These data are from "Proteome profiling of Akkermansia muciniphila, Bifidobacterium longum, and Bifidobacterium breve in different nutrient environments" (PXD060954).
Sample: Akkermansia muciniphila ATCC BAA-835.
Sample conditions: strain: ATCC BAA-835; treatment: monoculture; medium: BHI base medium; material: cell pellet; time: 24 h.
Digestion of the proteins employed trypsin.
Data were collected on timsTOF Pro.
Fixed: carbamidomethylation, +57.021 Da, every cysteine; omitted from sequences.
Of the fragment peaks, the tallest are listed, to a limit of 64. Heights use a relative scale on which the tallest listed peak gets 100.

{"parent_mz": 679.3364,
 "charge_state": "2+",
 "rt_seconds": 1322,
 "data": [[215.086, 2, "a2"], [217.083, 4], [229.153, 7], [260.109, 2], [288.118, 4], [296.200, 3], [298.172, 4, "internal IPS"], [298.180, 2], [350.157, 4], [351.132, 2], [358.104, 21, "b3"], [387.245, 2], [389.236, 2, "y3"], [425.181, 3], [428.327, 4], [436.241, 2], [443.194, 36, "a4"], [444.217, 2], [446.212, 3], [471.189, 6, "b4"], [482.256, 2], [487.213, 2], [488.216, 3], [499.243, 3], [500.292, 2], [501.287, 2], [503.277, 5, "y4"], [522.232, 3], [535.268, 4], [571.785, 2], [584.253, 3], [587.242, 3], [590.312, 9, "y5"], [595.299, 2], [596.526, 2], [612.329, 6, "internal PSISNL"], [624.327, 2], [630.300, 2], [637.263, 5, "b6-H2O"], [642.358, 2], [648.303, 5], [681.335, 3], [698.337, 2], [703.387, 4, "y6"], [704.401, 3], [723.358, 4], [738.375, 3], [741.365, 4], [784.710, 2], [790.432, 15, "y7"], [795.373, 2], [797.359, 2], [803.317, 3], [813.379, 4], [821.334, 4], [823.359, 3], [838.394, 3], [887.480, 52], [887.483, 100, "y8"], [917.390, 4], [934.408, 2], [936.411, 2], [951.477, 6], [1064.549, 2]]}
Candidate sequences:
1) (pyro)-QMDIPSISNLEK | firm, 99%
Modifications: cyclisation to pyroglutamate on the N-terminus; Calculated mass: 1356.6595 Da; Intensity explained: 52%; Cleavages seen: 7 of 11; Observed mass: 1356.658 Da; Order taken from the database: Q1-D3, L10-K12